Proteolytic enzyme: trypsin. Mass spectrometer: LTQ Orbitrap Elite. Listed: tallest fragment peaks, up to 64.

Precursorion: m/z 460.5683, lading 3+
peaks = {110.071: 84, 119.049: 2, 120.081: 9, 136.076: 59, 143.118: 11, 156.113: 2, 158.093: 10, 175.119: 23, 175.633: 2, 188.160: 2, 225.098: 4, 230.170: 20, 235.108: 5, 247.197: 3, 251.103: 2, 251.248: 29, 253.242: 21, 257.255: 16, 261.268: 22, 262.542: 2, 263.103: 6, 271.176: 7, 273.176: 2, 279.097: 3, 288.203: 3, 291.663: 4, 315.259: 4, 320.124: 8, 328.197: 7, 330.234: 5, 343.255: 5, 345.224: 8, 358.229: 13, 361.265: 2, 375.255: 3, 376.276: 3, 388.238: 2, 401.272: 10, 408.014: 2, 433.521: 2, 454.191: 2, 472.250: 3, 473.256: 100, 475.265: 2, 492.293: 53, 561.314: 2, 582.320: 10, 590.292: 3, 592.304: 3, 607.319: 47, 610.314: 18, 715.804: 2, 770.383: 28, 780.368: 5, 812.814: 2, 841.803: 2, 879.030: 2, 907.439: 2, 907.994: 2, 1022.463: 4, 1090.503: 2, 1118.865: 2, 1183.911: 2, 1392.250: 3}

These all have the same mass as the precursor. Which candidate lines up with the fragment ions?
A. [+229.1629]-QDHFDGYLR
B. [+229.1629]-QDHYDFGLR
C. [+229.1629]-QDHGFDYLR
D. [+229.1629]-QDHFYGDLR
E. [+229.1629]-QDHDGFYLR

B fits best. Matched b and y ions per candidate: 8 for A, 11 for B, 8 for C, 8 for D and 8 for E.

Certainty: confident
Identified fragments: imm(H) (110.071); imm(F) (120.081); imm(Y) (136.076); y1-NH3 (158.093); y1 (175.119); whole tag (230.170); internal-DF-CO (235.108); internal-YD-CO (251.103); internal-DF (263.103); y2-NH3 (271.176); internal-YD (279.097); y2 (288.203); internal-DFG (320.124); y3-NH3 (328.197); a1 (330.234); y3 (345.224); b1 (358.229); b2 (473.256); y4-NH3 (475.265); y4 (492.293); a3 (582.320); y5-NH3 (590.292); b3-H2O (592.304); y5 (607.319); b3 (610.314); y6 (770.383); y7 (907.439); y8 (1022.463)